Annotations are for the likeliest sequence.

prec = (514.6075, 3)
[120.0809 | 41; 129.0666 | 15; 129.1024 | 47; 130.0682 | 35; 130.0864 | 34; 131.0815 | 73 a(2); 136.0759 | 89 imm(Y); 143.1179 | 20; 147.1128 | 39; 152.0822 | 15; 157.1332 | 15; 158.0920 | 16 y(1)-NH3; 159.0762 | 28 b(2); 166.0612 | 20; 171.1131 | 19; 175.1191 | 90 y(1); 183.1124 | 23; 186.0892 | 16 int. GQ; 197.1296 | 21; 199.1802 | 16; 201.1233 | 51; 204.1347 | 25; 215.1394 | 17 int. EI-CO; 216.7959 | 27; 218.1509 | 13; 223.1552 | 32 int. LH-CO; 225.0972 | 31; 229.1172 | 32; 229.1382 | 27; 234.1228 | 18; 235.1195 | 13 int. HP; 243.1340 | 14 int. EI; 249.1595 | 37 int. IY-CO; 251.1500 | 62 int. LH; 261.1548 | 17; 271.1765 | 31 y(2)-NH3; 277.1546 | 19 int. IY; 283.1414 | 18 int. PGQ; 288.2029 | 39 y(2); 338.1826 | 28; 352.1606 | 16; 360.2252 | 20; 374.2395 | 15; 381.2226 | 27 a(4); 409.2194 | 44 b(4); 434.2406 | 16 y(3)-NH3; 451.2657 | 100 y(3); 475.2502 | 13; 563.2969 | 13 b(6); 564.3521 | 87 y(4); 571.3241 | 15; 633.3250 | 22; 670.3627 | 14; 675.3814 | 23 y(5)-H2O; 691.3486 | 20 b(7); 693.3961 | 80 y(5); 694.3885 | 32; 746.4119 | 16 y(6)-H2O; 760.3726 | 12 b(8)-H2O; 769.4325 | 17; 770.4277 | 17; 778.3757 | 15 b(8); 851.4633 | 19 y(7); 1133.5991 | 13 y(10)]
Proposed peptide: SALHPGQSAEIYLR (prob. 0.99)
Modified residues: none
Formula: C68H108N20O21
Monoisotopic mass: 1540.7998 Da
Precursor mass error: +0.6 ppm
Intensity explained: 57%
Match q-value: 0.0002
Protein's organism: Proteus mirabilis
Precursor neutral mass: 1540.801 Da
Specificity: one end was not made by the enzyme
Residues whose order the peaks leave open: S1-A2, L3-H4, P5-G6

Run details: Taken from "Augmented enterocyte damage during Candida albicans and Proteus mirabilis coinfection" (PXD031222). Species listed for the study: Candida albicans and Proteus mirabilis HI4320. Conditions of this sample: strain: HI4320; medium: KBM cell culture medium; treatment: none (unconditioned medium); time: 5 h. Proteins were subjected to digestion with trypsin. Mass spectrometer used: Q Exactive HF.